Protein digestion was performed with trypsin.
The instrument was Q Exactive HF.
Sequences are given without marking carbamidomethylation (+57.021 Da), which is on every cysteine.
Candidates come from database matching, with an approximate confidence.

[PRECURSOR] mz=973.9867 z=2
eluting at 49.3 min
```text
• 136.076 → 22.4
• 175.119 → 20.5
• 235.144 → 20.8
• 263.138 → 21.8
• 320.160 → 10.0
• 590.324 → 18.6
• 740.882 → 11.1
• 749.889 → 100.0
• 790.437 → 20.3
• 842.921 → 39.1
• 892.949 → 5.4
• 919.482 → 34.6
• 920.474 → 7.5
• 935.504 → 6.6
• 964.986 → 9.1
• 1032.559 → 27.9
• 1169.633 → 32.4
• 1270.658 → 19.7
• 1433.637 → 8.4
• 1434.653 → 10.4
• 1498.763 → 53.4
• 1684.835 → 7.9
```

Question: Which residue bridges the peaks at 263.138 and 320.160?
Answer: The spacing comes out at 57.022. That corresponds to glycine (G), residue mass 57.021.

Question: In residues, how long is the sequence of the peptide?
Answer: Residue count: 18.

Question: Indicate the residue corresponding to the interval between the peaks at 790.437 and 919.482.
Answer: It works out to 129.045, which fits glutamate (E) (residue mass 129.043).

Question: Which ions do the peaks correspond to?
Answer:
175.119	y1
590.324	y6
790.437	y8
919.482	y9
1032.559	y10
1169.633	y11
1270.658	y12
1498.763	y14
749.889	y14^2
1684.835	y16
842.921	y16^2
263.138	b2
320.160	b3
740.882	y14-H2O^2
235.144	a2
964.986	p-H2O^2
136.076	immonium Y

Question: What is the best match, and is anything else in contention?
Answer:
  YVGEPMTHLESIASSAVR, firm, 99%

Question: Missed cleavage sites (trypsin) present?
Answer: Zero.

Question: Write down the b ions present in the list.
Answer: b2 and b3.